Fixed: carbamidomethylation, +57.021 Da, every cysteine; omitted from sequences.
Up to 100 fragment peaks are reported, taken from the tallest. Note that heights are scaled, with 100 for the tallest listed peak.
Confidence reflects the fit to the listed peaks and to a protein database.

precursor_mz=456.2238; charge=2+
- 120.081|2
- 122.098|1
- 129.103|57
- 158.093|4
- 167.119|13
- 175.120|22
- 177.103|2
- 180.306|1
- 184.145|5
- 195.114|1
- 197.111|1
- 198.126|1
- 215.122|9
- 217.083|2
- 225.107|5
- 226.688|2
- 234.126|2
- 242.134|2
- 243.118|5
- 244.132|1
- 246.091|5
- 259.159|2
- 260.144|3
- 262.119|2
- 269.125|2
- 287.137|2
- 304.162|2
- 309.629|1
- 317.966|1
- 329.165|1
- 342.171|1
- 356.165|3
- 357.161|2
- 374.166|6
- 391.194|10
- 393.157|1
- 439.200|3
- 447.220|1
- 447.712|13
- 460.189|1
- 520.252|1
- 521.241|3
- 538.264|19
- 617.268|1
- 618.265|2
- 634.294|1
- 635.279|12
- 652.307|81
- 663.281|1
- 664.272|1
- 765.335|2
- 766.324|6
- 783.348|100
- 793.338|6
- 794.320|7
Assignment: KMNFSER
Probability correct: 99%
Alternatives: none
Modified residues: none
Elemental formula: C38H62N12O12S
Explained intensity: 70%
Cleavages seen: 6 of 6
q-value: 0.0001
From protein: Nuclear apoptosis-inducing factor 1 (NAIF1, Q69YI7)
Residues: 9-15
Taxon: Homo sapiens
Order taken from the database: none
Ions assigned: 175.120 is y1+ +R, 304.162 is y2+ +E, 391.194 is y3+ +S, 538.264 is y4+ +F, 652.307 is y5+ +N, 783.348 is y6+ +M, 260.144 is b2+ +KM, 158.093 is y1-NH3+, 287.137 is y2-NH3+, 374.166 is y3-NH3+, 520.252 is y4-H2O+, 521.241 is y4-NH3+, 634.294 is y5-H2O+, 635.279 is y5-NH3+, 765.335 is y6-H2O+, 766.324 is y6-NH3+, 242.134 is b2-H2O+, 243.118 is b2-NH3+, 357.161 is b3-NH3+, 447.220 is precursor-H2O++, 447.712 is precursor-NH3++, 217.083 is int. SE, 234.126 is int. NF-CO, 246.091 is int. MN, 262.119 is int. NF, 393.157 is int. MNF, 120.081 is Imm-F

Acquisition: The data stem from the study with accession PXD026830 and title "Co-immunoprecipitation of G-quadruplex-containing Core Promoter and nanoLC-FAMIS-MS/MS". Source organism: Homo sapiens. Experimental condition: strain: HEK293T; material: nuclear extract; extract: pull-down with biotinylated G4-containing core promoter DNA; treatment: vehicle (DMSO). Proteolysis: trypsin. MS instrument: Orbitrap Exploris 480 | fragmentation: HCD.